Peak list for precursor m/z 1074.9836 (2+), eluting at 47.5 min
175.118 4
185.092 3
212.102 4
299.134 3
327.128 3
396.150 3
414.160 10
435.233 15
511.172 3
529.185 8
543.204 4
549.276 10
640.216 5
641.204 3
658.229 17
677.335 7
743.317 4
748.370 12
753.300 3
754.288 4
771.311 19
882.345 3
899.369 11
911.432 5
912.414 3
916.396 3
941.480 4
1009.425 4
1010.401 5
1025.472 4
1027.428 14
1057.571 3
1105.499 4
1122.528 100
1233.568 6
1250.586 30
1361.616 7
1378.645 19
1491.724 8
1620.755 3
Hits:
  DPNSDELQQPNYAQNPYR (confidence 0.99)
Modified residues: none; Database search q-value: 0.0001; Protein: Ubiquinol-cytochrome c reductase iron-sulfur subunit (VC_0573, Q9KUE8); Protein positions: 94-111; Protein's organism: Vibrio cholerae; Order taken from the database: D1-N3, P16-Y17
Assignments: y_1 +R 175.118; y_3 +PY 435.233; y_4 +N 549.276; y_5 +Q 677.335; y_6 +A 748.370; y_7 +Y 911.432; y_8 +N 1025.472; y_9 +P 1122.528; y_10 +Q 1250.586; y_11 +Q 1378.645; y_12 +L 1491.724; y_13 +E 1620.755; b_3 +DPN 327.128; b_4 +S 414.160; b_5 +D 529.185; b_6 +E 658.229; b_7 +L 771.311; b_8 +Q 899.369; b_9 +Q 1027.428; y_9-17 1105.499; y_10-17 1233.568; y_11-17 1361.616; b_4-18 396.150; b_5-18 511.172; b_6-18 640.216; b_6-17 641.204; b_7-18 753.300; b_7-17 754.288; b_8-17 882.345; b_9-18 1009.425; b_9-17 1010.401; a_2 185.092; a_3 299.134; a_7 743.317; internal PN 212.102; internal PNSDE 543.204

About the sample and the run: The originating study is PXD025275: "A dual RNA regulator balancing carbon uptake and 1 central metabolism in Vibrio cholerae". Sample from Vibrio cholerae O1 biovar El Tor str. N16961. Anti-FLAG co-immunoprecipitation from mid-log LB cultures; SP3 cleanup, reduction, alkylation, trypsin digestion; nanoLC on Acclaim PepMap C18 (50 cm) coupled to Q Exactive Plus; Proteome Discoverer SequestHT search. Experimental condition: material: cell lysate immunoprecipitate; genotype: wild type with SPA-tagged vcdP over-expression plasmid; treatment: anti-FLAG pull-down; medium: LB; time: mid-log phase. The peptides result from digestion with trypsin. Instrument and fragmentation method: Q Exactive Plus, HCD.